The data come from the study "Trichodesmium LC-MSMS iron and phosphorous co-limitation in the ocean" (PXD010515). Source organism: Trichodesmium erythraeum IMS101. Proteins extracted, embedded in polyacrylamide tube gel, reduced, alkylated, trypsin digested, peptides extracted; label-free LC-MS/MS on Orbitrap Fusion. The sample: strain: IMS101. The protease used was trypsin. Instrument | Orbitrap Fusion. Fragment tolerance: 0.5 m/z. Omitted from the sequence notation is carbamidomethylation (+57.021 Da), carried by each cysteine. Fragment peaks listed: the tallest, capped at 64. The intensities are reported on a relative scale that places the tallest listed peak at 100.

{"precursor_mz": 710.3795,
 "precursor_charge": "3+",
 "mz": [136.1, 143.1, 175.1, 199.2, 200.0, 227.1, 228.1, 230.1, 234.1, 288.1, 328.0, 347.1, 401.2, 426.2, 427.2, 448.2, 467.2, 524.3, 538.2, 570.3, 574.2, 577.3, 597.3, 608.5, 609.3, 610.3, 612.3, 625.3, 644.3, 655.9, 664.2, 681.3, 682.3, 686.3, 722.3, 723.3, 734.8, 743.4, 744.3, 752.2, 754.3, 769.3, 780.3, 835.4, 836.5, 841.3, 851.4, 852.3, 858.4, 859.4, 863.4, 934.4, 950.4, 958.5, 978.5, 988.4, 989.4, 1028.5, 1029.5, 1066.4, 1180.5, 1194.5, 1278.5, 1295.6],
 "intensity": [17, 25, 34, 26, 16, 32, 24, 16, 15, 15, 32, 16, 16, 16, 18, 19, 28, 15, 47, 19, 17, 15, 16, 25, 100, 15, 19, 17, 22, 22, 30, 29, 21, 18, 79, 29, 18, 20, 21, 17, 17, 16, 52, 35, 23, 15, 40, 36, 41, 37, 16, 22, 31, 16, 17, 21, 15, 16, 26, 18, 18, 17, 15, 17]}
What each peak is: y2 = 234.1 | y3 = 347.1 | y6 = 686.3 | y7 = 743.4 | y8 = 858.4 | y10 = 1028.5 | y20 2+ = 1029.5 | b9 = 841.3 | b10 = 988.4 | b15 2+ = 722.3 | b17 2+ = 835.4 | a2 = 143.1 | b10 isotope = 989.4
Top candidate: AVASQAQANFIAVN[+0.9840]GPELLSK 0.85
PTMs: deamidation on N14 | Intensity explained: 22% | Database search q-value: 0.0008 | Protein's organism: Trichodesmium erythraeum